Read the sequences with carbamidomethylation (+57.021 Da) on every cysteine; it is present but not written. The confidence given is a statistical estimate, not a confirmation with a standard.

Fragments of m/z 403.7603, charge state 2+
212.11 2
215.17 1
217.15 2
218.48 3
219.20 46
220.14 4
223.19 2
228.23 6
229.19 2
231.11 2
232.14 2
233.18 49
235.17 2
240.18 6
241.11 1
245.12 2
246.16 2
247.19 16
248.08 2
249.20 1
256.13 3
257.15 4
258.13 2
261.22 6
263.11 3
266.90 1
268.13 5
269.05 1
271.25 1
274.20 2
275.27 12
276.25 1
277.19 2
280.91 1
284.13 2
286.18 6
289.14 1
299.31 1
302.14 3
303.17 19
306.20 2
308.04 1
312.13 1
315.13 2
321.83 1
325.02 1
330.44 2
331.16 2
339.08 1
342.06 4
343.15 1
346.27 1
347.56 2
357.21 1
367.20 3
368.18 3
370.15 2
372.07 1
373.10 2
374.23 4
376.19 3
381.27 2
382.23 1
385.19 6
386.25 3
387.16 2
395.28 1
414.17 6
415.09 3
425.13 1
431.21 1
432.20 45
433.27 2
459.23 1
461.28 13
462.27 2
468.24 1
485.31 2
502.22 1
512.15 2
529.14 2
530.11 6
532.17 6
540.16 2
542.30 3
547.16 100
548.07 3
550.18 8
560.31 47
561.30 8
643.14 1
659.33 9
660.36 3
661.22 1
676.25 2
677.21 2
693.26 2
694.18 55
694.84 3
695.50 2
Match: FVVSVKK
Reliability: 99%
Modifications: none | Chemical formula: C39H67N9O9 | Calculated monoisotopic mass: 805.5062 Da | Error: -0.2 ppm | Cleavages seen: 5 of 6 | Protein: Phosphoribosylformylglycinamidine synthase subunit PurL (purL, P12042) | Protein positions: 677-683 | Taxon: Bacillus subtilis
Peak identities: a2 (219.20); b2 (247.19); y2 (275.27); y3 (374.23); y4 (461.28); y4 M+1 (462.27); y5-H2O (542.30); y5 (560.31); y5 M+1 (561.30); y6 (659.33)

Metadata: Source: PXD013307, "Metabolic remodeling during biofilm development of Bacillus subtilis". The sample originates from Bacillus subtilis subsp. subtilis NCIB 3610 = ATCC 6051 = DSM 10. Sample conditions: strain: NCIB 3610; material: pellicle biofilm cells; time: 32 h. Enzyme used for proteolysis: trypsin. Frag. method: HCD. Expect fragment mass errors of up to 0.5 m/z.